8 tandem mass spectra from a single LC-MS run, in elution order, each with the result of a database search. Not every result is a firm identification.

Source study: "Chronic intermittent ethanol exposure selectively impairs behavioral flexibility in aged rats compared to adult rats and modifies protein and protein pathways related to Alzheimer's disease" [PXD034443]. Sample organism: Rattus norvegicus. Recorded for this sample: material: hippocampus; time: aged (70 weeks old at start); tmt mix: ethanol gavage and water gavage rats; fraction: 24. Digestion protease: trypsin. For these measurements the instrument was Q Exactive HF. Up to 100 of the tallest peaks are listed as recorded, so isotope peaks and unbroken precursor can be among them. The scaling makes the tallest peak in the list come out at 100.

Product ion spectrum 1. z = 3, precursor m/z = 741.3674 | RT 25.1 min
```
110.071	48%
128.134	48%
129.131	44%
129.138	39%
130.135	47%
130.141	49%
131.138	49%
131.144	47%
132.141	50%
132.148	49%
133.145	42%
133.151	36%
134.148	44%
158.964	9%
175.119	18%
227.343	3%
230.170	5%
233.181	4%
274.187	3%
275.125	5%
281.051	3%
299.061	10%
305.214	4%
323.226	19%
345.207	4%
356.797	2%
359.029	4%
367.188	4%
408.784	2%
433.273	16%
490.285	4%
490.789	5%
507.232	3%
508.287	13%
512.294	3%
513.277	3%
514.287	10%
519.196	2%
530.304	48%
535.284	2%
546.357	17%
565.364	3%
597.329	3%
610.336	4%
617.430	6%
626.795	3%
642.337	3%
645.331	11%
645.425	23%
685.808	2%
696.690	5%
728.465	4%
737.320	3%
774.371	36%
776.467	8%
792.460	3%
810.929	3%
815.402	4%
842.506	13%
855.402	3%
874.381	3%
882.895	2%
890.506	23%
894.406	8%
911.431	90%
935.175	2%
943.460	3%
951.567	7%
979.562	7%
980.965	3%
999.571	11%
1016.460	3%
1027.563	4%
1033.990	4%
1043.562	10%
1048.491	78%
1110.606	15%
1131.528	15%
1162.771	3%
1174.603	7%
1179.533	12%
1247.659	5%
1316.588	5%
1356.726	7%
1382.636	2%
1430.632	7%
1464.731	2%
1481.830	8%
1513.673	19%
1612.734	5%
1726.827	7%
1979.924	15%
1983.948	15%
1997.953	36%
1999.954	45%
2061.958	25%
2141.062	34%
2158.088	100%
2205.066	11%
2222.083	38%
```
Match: (tmtpro)-QLVM(ox)NHMHHEDQQVR (95%)
Share of listed intensity explained: 67% | Cleavages seen: 13 of 14 | Protein match: V-type proton ATPase subunit H (Atp6v1h, A0A8I5ZWI2) | Order not shown by the fragments: none
Ion assignments: imm. H 110.071 | reporter 128.134 | reporter 129.131 | reporter 129.138 | reporter 130.135 | reporter 130.141 | reporter 131.138 | reporter 131.144 | reporter 132.141 | reporter 132.148 | reporter 133.145 | reporter 133.151 | reporter 134.148 | y1 175.119 | y2 274.187 | cleaved tag 305.214 | b1 433.273 | y4-H2O 512.294 | y4-NH3 513.277 | int. HHED 519.196 | y4 530.304 | b2 546.357 | a3 617.430 | y5 645.331 | b3 645.425 | b4-CH4SO 728.465 | y6 774.371 | b4 792.460 | b5-CH4SO 842.506 | y7-NH3 894.406 | y7 911.431 | b6-CH4SO 979.562 | b6 1043.562 | y8 1048.491 | b7-CH4SO 1110.606 | b7 1174.603 | y9 1179.533 | b8-CH4SO 1247.659 | y10 1316.588 | y11 1430.632 | y12-CH4SO 1513.673 | y13-CH4SO 1612.734 | prec 2222.083

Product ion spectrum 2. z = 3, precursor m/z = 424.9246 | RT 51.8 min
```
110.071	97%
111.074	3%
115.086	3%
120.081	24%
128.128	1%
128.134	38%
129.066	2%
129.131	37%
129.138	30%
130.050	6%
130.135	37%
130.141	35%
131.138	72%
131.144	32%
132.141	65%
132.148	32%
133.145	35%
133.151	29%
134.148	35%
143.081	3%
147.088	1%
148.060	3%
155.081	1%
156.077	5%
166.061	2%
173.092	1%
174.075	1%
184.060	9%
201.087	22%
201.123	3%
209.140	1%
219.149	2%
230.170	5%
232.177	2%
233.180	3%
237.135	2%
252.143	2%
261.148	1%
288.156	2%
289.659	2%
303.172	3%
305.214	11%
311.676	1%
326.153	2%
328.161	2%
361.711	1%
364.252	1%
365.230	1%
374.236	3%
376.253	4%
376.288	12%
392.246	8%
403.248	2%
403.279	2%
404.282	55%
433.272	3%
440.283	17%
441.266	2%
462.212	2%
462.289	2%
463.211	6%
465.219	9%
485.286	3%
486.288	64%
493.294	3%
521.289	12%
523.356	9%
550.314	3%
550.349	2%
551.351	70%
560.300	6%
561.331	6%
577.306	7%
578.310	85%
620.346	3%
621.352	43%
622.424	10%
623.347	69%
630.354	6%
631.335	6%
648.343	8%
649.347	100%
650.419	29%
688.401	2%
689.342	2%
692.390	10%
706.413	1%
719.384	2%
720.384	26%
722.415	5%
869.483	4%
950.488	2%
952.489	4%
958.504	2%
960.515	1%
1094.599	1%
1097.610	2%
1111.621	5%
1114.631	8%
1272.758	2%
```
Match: unknown

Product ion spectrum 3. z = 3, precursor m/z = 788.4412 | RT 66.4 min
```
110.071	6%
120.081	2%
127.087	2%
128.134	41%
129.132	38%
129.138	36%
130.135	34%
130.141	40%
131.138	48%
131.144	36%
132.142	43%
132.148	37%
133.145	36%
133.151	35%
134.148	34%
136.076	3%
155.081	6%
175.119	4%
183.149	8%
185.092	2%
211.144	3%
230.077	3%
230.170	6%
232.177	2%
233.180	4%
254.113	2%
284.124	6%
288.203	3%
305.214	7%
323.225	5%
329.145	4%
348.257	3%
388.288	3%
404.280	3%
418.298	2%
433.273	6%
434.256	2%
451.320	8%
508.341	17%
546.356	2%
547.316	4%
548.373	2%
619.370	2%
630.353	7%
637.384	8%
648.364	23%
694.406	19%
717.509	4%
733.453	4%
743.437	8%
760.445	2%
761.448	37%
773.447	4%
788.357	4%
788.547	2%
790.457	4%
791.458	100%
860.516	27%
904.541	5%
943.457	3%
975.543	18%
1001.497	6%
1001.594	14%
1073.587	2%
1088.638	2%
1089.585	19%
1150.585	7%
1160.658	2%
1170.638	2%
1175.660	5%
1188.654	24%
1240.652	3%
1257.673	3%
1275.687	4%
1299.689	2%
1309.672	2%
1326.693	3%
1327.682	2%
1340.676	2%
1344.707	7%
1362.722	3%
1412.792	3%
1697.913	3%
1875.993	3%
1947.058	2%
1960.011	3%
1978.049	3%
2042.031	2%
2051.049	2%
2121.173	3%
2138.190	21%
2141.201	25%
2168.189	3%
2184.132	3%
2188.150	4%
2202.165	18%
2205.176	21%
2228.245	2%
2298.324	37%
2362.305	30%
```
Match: none found

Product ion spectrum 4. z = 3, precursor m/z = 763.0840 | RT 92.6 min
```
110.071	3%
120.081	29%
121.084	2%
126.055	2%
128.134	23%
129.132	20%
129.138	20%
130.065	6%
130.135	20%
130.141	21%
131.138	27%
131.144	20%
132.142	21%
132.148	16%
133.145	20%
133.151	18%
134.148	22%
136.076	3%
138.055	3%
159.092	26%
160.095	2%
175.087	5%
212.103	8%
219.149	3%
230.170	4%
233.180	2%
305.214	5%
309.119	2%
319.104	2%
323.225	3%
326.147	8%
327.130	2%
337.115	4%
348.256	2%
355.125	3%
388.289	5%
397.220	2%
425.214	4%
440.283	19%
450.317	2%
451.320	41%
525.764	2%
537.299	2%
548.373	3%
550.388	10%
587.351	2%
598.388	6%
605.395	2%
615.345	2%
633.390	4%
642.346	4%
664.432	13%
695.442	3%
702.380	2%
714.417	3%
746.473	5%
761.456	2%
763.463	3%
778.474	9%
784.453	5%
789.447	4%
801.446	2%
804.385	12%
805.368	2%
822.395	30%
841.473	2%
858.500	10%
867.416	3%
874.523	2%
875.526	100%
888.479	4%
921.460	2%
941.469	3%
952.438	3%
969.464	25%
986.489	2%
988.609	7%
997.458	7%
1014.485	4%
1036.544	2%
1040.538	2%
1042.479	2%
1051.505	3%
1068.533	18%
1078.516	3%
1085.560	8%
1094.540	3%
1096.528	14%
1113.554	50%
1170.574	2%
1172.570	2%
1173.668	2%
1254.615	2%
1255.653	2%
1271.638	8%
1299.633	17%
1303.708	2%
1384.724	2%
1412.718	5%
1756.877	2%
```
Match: no confident match

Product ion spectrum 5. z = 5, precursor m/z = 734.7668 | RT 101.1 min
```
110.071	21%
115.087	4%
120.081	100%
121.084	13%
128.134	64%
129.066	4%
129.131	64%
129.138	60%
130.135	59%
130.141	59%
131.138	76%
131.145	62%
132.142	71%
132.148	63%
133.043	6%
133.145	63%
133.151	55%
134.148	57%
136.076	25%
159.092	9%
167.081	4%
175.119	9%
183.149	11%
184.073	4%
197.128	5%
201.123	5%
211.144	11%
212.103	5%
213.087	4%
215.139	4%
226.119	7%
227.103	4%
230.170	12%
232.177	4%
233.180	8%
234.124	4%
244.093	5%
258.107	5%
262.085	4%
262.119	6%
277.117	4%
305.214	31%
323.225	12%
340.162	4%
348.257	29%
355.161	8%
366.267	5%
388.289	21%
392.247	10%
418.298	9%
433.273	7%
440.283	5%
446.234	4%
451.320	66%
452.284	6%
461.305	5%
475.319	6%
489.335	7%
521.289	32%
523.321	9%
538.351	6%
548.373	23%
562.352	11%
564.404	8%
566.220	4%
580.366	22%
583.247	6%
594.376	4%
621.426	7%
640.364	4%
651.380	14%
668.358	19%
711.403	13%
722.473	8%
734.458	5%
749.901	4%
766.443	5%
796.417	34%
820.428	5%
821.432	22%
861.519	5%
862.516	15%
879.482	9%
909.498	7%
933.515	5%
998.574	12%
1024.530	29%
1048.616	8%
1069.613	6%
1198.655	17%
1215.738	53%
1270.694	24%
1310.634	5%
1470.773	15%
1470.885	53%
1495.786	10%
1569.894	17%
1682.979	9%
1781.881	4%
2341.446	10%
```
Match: (tmtpro)-SEFQIDPNQQDINFINFTC(cam)LTEMEK(tmtpro) (90%)
Share of listed intensity explained: 62% | Cleavages seen: 9 of 24 | Order not shown by the fragments: P7-E22
Ion assignments: imm. F 120.081 | imm. F M+1 121.084 | reporter 128.134 | reporter 129.131 | reporter 129.138 | reporter 130.135 | reporter 130.141 | reporter 131.138 | reporter 131.145 | reporter 132.142 | reporter 132.148 | imm. C(cam) 133.043 | reporter 133.145 | reporter 133.151 | reporter 134.148 | cleaved tag 305.214 | int. PNQ 340.162 | b1 392.247 | y1 451.320 | b2 521.289 | y2-H2O 562.352 | y2 580.366 | int. PNQQD 583.247 | a3 640.364 | b3 668.358 | y3 711.403 | b4 796.417 | b5 909.498 | b6 1024.530

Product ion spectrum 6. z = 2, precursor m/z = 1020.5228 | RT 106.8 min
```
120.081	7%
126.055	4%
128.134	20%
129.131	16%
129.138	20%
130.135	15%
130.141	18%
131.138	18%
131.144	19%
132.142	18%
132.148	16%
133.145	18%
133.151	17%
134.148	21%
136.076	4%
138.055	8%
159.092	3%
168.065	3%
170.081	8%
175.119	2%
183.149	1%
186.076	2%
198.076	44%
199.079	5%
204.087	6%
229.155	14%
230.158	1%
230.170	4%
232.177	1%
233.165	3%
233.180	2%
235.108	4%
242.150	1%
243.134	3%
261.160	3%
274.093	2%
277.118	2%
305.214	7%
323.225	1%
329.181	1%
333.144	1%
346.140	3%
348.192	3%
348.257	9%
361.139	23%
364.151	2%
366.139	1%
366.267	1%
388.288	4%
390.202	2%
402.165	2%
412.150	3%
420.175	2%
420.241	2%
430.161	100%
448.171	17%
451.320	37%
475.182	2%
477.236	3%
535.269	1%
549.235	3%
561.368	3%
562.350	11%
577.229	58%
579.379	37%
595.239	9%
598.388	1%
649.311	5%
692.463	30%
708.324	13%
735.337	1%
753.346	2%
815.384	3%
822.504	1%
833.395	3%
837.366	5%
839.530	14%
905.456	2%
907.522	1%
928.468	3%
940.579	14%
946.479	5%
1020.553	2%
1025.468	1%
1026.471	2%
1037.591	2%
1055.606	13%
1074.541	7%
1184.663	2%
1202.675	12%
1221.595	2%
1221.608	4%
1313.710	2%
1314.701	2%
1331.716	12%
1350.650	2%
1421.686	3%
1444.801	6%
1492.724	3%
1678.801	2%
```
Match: unassigned

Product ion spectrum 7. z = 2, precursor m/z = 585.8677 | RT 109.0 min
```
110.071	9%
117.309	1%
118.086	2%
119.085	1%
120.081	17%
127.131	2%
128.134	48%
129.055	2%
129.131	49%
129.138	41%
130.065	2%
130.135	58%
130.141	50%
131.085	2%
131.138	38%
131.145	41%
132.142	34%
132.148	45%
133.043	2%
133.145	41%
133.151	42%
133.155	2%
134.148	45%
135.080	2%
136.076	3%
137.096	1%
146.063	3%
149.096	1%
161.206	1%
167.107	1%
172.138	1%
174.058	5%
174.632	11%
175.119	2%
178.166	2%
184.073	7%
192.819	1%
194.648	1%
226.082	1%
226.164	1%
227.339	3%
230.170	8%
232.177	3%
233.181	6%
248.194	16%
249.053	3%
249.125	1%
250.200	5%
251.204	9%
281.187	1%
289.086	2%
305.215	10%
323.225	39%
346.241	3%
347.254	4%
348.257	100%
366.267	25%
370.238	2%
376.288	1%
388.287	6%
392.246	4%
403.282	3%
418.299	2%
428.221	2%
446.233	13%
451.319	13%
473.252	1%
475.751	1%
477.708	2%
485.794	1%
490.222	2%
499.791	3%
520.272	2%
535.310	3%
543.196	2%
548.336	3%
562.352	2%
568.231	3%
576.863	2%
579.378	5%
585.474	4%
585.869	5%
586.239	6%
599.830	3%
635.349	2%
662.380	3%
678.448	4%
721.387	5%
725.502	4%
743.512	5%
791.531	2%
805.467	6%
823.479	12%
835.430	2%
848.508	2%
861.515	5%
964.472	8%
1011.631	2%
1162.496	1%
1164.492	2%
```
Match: no reliable match

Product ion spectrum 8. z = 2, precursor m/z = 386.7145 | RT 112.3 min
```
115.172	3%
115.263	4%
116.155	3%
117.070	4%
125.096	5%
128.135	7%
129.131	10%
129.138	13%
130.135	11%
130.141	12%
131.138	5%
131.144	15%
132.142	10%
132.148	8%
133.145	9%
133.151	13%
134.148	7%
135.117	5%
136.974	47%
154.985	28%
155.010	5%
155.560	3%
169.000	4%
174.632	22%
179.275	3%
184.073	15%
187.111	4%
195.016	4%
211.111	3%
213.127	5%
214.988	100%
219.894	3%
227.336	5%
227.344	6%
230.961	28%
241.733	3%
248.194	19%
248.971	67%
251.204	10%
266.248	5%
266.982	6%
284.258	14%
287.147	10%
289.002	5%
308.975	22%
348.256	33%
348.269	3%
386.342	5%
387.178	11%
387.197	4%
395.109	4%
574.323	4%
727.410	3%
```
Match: unknown